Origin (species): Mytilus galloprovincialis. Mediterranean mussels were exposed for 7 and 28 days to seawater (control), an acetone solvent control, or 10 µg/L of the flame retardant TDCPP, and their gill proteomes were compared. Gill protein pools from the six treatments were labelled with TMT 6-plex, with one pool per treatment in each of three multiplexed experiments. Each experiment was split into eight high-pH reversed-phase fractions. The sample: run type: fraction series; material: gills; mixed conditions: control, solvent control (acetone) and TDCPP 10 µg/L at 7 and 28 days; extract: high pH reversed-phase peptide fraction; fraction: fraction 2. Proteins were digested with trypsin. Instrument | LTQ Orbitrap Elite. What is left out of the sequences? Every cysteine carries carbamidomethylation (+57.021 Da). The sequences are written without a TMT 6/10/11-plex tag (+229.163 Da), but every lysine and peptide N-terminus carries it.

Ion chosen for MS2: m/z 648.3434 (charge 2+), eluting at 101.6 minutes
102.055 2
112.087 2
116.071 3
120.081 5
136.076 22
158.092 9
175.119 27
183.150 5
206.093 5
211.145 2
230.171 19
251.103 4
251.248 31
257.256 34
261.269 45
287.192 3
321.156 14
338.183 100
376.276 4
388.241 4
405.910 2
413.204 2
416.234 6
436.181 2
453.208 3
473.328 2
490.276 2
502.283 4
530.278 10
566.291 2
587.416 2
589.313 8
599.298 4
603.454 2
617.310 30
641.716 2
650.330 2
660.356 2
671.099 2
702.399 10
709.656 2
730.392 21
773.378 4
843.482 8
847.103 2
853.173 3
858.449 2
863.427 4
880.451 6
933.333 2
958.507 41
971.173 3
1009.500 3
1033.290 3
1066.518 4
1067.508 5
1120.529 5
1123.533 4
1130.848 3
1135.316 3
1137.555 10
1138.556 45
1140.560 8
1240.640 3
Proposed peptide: GENSLLDYR (99%)
Formula: C53[13C]4H91N14[15N]O19 | Share of listed intensity explained: 58% | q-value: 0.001 | Protein match: Signal peptidase complex subunit 3 (MGAL_10B076934, A0A8B6FDM2) | Order taken from the database: none
Matched peaks:
immonium E 102.06
immonium R-NH3 112.09
immonium Y 136.08
y1-NH3 158.09
y1 175.12
intact tag 230.17
b1 287.19
y2-NH3 321.16
y2 338.18
a2 388.24
b2 416.23
y3-NH3 436.18
y3 453.21
a3 502.28
b3 530.28
y4 566.29
a4 589.31
b4-H2O 599.30
b4 617.31
a5 702.40
b5 730.39
b6 843.48
y7-NH3 863.43
y7 880.45
b7 958.51
y8 1009.50